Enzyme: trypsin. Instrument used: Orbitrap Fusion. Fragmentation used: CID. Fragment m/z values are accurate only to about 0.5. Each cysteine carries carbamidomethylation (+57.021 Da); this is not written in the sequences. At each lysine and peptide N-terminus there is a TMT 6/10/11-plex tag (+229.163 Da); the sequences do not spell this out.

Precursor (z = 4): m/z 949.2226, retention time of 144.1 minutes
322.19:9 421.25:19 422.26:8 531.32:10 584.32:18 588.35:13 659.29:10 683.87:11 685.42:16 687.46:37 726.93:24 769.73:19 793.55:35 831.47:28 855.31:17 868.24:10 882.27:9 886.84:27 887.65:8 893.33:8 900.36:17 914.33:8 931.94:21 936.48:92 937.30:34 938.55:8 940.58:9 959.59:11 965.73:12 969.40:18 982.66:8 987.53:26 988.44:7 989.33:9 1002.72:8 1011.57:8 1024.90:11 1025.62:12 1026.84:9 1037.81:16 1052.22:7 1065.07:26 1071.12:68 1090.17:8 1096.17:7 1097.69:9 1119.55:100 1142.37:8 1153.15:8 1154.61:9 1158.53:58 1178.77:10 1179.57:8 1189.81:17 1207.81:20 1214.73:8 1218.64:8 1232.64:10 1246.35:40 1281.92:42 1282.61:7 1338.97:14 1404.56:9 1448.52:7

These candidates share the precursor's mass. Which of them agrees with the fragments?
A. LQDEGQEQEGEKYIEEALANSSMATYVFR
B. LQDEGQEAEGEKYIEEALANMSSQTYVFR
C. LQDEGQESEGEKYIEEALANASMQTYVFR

B.

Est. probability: 99%
Peak assignments: 322.19: y2, 421.25: y3, 584.32: y4, 685.42: y5, 900.36: y7 or b6, 965.73: y23(3+), 987.53: y8, 988.44: y8+i, 1011.57: y17(2+) or b7-H2O, 1024.90: b14(2+), 1189.81: b17(2+), 1232.64: y10, 1246.35: b18(2+), 1281.92: b19(2+), 1404.56: b21(2+)